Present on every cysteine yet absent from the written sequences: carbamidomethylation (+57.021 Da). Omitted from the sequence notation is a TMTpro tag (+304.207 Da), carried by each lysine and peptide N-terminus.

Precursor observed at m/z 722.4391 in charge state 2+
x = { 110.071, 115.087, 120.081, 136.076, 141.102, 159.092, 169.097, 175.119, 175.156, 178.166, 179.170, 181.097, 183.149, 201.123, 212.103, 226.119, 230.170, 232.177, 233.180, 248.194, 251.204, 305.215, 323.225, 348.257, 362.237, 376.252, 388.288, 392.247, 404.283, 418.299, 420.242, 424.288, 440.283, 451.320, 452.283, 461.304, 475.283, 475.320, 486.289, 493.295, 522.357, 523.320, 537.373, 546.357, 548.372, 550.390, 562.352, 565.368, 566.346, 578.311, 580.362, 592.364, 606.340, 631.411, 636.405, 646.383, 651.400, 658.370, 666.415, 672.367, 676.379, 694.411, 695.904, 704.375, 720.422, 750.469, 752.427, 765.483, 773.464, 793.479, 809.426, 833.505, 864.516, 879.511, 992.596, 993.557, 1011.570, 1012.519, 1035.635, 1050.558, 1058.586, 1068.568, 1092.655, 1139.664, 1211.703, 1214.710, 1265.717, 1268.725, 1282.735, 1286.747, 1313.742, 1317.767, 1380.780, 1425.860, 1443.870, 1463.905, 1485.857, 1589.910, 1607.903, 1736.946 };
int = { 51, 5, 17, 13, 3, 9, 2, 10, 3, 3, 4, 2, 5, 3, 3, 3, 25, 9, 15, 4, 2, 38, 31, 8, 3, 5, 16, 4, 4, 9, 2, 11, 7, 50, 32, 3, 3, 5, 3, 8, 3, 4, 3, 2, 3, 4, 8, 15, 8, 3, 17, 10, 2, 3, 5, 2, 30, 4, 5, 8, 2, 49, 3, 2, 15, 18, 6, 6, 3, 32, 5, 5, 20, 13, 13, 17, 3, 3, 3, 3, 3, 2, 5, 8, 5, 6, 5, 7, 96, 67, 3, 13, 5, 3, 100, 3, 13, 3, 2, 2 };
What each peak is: 1443.870 -> precursor, 451.320 -> y1, 694.411 -> b3, 305.215 -> intact tag, 452.283 -> b1, 793.479 -> b4, 651.400 -> y3, 864.516 -> b5, 750.469 -> y4, 993.557 -> b6, 580.362 -> y2, 120.081 -> Imm-F, 565.368 -> b2, 879.511 -> y5, 992.596 -> y6, 424.288 -> a1, 562.352 -> y2-H2O, 765.483 -> a4, 666.415 -> a3, 537.373 -> a2
Candidate: FLEVAEK (prob. 99%)
Formula: C55[13C]14H112N10[15N]4O18 | Calculated mass: 1442.8630 Da | Error: +0.4 ppm | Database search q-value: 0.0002 | Measured neutral mass: 1442.864 Da | Order not fixed by the main ion series: none

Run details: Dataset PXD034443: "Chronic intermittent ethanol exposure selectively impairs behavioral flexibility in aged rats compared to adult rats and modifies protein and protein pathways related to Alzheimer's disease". Species of origin: Rattus norvegicus. Sample details: material: hippocampus; time: aged (70 weeks old at start); tmt mix: ethanol gavage and water gavage rats; fraction: 7. The proteins had been digested by trypsin. The experiment used Q Exactive HF as its mass spectrometer.